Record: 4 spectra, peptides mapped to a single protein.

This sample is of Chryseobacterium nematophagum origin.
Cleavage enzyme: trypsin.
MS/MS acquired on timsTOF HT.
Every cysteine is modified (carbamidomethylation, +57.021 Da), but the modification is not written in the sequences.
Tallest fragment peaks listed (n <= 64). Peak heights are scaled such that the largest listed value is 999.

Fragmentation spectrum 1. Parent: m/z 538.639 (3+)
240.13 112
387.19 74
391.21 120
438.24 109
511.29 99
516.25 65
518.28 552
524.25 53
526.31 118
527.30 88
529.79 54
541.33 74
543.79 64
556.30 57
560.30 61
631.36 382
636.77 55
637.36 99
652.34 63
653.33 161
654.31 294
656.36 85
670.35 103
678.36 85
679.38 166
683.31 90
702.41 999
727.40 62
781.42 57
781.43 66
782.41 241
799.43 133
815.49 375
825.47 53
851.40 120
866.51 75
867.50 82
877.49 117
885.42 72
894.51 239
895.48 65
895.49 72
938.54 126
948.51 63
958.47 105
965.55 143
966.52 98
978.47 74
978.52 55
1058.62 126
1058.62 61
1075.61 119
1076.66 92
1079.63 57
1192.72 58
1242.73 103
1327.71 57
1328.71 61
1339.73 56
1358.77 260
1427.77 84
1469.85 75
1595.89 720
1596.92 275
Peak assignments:
240.13,b(2)-NH3
387.19,y(3)-H2O
391.21,b(7)-H2O 2+
518.28,y(4)
631.36,y(5)
653.33,b(6)-H2O
654.31,b(6)-NH3
679.38,y(12) 2+
702.41,y(6)
781.42,b(7)-H2O
782.41,b(7)-NH3
799.43,b(7)
815.49,y(7)
894.51,b(8)-H2O
895.49,b(8)-NH3
965.55,b(9)-H2O
966.52,b(9)-NH3
1058.62,y(9)
1079.63,b(10)-NH3
1242.73,y(11)
Top candidate: QKDALDKIAILEEK
Confidence in the match: 99%

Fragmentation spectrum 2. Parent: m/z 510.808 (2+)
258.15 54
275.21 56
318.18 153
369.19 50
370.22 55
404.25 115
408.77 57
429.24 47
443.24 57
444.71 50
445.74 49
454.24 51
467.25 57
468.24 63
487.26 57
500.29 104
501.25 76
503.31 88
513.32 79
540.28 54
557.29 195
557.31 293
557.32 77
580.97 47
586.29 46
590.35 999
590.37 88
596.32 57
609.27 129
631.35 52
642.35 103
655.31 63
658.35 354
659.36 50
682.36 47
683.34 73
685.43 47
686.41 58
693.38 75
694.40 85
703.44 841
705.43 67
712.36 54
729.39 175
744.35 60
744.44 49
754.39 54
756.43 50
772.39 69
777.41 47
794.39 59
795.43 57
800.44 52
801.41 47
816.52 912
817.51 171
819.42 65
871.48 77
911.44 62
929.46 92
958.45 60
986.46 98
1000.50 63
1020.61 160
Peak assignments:
258.15,int. EK
275.21,y(2)
318.18,b(3)
404.25,y(3)
408.77,y(7) 2+
429.24,b(8)-NH3 2+
500.29,b(5)-H2O
590.35,y(5)
686.41,y(6)-NH3
703.44,y(6)
816.52,y(7)
1020.61,precursor
Top candidate: GFLISVEKK
Confidence in the match: 99%

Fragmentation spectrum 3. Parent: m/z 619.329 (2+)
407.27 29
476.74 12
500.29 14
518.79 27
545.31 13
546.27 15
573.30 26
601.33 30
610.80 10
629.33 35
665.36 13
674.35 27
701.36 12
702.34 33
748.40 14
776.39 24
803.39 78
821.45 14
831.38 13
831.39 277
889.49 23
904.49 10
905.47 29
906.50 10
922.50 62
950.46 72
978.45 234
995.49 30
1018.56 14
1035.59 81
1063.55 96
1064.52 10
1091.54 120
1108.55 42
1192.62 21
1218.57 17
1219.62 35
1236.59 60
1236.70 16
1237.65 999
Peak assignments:
407.27,y(3)
500.29,int. ITRE
545.31,a(5)
546.27,b(9) 2+
573.30,b(5)
610.80,precursor-NH3 2+
665.36,y(5)
674.35,a(6)
702.34,b(6)
803.39,a(7)
821.45,y(6)
831.39,b(7)
904.49,y(7)-H2O
905.47,y(7)-NH3
922.50,y(7)
950.46,a(8)
978.45,b(8)
1018.56,y(8)-NH3
1035.59,y(8)
1063.55,a(9)
1091.54,b(9)
1237.65,precursor
Top candidate: SDITREEFLK
Confidence in the match: 99%

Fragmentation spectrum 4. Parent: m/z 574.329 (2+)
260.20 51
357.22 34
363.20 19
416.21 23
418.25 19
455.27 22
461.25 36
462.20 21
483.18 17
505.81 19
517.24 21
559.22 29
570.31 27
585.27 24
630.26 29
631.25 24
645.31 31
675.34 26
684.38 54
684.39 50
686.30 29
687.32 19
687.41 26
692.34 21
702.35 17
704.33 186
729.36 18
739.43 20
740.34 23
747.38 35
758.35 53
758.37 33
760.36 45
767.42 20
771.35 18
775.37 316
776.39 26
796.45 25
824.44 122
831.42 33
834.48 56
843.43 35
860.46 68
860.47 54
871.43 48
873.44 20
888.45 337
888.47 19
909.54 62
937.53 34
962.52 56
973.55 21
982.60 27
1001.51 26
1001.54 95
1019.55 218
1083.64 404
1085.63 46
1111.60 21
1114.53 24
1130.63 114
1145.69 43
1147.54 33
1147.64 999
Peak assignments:
260.20,y(2)
461.25,b(5)
687.32,b(7)-NH3
687.41,y(6)
704.33,b(7)
747.38,a(8)
758.35,b(8)-NH3
775.37,b(8)
834.48,y(7)
860.46,a(9)
871.43,b(9)-NH3
888.45,b(9)
888.47,y(8)-NH3
962.52,y(9)
973.55,a(10)
1001.54,b(10)
1019.55,y(10)
1147.64,precursor
Top candidate: KGGAFNEAIIK
Confidence in the match: 99%

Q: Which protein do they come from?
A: Valine--tRNA ligase (valS, A0A3M7L923).

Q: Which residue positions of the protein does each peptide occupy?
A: SDITREEFLK (103-112), KGGAFNEAIIK (717-727), GFLISVEKK (824-832), QKDALDKIAILEEK (854-867).

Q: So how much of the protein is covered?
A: In residues: 44 of 871, or 5%.